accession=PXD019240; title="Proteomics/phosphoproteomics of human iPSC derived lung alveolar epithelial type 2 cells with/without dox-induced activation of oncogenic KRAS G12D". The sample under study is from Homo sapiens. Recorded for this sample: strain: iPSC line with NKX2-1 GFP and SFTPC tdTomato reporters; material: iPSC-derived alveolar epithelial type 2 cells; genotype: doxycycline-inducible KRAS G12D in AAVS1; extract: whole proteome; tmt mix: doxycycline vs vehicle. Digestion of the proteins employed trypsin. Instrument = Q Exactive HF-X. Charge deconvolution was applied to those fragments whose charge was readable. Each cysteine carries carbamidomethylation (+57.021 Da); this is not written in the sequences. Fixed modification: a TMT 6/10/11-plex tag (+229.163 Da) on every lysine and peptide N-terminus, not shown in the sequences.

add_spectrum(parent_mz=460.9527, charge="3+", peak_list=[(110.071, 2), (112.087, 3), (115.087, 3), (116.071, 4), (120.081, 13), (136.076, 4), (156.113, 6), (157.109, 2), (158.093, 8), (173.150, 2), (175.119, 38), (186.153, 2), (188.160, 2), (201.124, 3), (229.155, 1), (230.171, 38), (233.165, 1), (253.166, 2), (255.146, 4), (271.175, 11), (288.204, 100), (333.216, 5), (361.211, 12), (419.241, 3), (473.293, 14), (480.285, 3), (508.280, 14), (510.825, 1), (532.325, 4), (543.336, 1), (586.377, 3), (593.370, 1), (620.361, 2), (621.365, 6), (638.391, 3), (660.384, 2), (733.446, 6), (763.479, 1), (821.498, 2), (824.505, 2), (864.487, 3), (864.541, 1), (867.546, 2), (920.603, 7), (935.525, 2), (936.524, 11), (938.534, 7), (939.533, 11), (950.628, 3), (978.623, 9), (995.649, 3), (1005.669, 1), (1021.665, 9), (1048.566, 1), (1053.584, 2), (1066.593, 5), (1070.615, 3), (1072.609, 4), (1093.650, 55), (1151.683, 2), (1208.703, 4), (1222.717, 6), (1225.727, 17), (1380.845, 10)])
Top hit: MFLKDLR
Confidence in the match: secure
Not ruled out: -
PTMs: only the fixed ones | Chemical formula: C58[13C]8H111N13[15N]2O14S | Monoisotopic mass: 1379.8365 Da | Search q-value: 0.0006 | Source protein: Zinc finger CCCH-type antiviral protein 1-like (ZC3HAV1L, Q96H79)
Ions assigned: 288.204 [y2], 1093.650 [b5], 230.171 [intact tag], 175.119 [y1], 473.293 [internal-KD], 508.280 [b2], 120.081 [imm F], 361.211 [b1], 271.175 [y2-17], 1380.845 [precursor], 978.623 [b4], 158.093 [y1-17], 621.365 [b3], 733.446 [internal-FLKD], 333.216 [a1], 586.377 [internal-LKD], 950.628 [a4], 112.087 [imm R-17], 480.285 [a2], 157.109 [y1-18], 593.370 [a3], 510.825 [y6^2]